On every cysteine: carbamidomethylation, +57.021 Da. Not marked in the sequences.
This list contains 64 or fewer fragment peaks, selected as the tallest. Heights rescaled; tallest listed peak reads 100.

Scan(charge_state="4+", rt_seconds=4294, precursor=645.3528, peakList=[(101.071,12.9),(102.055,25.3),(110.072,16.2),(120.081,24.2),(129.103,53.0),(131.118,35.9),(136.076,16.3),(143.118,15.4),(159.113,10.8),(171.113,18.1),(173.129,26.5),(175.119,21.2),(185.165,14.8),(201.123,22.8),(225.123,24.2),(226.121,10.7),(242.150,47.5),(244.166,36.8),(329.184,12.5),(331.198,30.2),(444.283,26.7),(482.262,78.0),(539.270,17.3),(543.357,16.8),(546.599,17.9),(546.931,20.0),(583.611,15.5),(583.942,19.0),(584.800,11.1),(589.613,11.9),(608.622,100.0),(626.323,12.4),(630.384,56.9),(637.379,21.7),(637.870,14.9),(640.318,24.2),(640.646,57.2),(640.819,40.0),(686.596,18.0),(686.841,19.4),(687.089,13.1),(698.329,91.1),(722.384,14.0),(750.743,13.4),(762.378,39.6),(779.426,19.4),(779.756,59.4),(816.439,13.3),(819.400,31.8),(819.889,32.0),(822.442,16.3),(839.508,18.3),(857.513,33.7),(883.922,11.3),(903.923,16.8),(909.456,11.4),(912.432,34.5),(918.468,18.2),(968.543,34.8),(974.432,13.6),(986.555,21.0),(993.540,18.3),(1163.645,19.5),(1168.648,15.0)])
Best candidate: LQSPDDERKQ[Ammonia-loss]IVTVEGGLSVISPK - less likely, 30%
Measured neutral mass: 2577.382 Da
Peak identities:
244.166	y2 +PK
331.198	y3 +S
444.283	y4 +I
543.357	y5 +V
630.384	y6 +S
857.513	y9 +GGL
986.555	y10 +E
750.743	y21^3+
779.756	y22^3+ +S
822.442	y23^3+ +Q
242.150	b2 +LQ
329.184	b3 +S
918.468	b17^2+
129.103	y1-H2O
839.508	y9-H2O
968.543	y10-H2O
1168.648	y12-H2O
225.123	b2-NH3
909.456	b17-H2O^2+
101.071	imm. Q
102.055	imm. E

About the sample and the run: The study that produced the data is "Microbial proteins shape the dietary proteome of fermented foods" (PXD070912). Sample conditions: material: tempeh; extract: SDS lysate, S-Trap tryptic peptides. Proteins were proteolysed with trypsin. Run on Orbitrap Exploris 480, fragmented with HCD.